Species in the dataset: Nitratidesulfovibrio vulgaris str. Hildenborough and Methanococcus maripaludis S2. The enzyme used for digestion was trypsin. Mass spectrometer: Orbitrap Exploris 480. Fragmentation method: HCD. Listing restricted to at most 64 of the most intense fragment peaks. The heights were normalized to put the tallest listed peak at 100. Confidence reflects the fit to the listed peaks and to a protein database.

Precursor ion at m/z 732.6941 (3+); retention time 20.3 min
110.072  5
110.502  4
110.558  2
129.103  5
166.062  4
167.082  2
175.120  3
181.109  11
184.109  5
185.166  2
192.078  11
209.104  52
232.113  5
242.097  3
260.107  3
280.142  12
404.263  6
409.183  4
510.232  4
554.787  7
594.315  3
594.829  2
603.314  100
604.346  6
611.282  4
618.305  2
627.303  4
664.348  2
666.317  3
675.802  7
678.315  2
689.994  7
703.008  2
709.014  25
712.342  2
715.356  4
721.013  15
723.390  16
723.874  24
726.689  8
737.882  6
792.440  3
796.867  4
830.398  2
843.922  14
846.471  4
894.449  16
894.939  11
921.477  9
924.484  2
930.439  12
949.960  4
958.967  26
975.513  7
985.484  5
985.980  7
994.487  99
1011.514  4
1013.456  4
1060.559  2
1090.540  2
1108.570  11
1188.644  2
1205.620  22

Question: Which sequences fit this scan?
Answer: {"AHAETPDRDLDELEAETRK": 0.99}

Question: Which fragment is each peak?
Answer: {"y3": 404.263, "y5": 604.346, "y7": 846.471, "y8": 975.513, "y9": 1090.540, "y12^2+": 737.882, "y14^2+": 843.922, "y15^2+": 894.449, "y16^2+": 958.967, "y17^2+": 994.487, "y18^3+": 709.014, "b2": 209.104, "b3": 280.142, "b4": 409.183, "b5": 510.232, "b11^2+": 611.282, "b12^2+": 675.802, "b14^2+": 796.867, "y1-H2O": 129.103, "y16-H2O^2+": 949.960, "y17-H2O^2+": 985.484, "y17-NH3^2+": 985.980, "a2": 181.109, "parent-H2O^3+": 726.689, "immonium H": 110.072}
Apparently also in the isolation window: QMPPSSAEYTVVR [z=2] - y1 175.120, b2 260.107, y8 924.484, y9 1011.514, y10 1108.570, y11 1205.620